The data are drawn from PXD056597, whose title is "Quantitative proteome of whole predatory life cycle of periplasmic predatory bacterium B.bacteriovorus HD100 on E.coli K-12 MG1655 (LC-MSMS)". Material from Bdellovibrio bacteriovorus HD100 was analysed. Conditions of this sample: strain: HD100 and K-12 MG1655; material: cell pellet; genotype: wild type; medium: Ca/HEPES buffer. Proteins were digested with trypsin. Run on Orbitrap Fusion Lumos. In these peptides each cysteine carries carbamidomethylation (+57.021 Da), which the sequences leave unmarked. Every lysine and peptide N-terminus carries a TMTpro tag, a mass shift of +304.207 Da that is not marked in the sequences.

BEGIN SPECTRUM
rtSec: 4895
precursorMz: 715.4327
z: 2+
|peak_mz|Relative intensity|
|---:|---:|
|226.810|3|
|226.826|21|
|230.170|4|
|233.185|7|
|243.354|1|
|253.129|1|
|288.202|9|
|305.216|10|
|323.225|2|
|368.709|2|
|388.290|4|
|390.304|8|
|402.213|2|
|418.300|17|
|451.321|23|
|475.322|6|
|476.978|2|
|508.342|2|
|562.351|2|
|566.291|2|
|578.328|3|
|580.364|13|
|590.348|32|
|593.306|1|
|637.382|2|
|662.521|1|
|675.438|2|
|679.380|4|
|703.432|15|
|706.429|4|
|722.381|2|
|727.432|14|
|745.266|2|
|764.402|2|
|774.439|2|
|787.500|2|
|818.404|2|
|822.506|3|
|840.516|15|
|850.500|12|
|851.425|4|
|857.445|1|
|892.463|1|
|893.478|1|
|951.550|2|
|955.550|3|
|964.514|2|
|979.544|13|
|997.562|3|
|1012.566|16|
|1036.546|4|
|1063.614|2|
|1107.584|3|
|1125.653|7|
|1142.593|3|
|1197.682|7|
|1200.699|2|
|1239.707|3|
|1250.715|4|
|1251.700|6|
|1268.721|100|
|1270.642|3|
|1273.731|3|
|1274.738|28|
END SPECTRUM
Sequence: LGDLFEK, 99%
Modified residues: only the fixed ones; Protein: Subtilisin-like serine protease (Bd2321, Q6MKR4); Species: Bdellovibrio bacteriovorus; Neutral mass: 1428.851 Da; Order taken from the database: none
Assignments: 305.216 [whole tag], 390.304 [a1], 418.300 [b1], 451.321 [y1], 475.322 [b2], 562.351 [a3], 580.364 [y2], 590.348 [b3], 675.438 [a4], 703.432 [b4], 706.429 [precursor-H2O^2], 727.432 [y3], 822.506 [y4-H2O], 840.516 [y4], 850.500 [b5], 951.550 [a6], 955.550 [y5], 979.544 [b6], 1012.566 [y6]
Looks chimeric with: LGIQAFEPVLHEGK/3 at m/z 716.09, with 508.342 [y2], 637.382 [y3], 774.439 [y4], 787.500 [b5], 1063.614 [b7]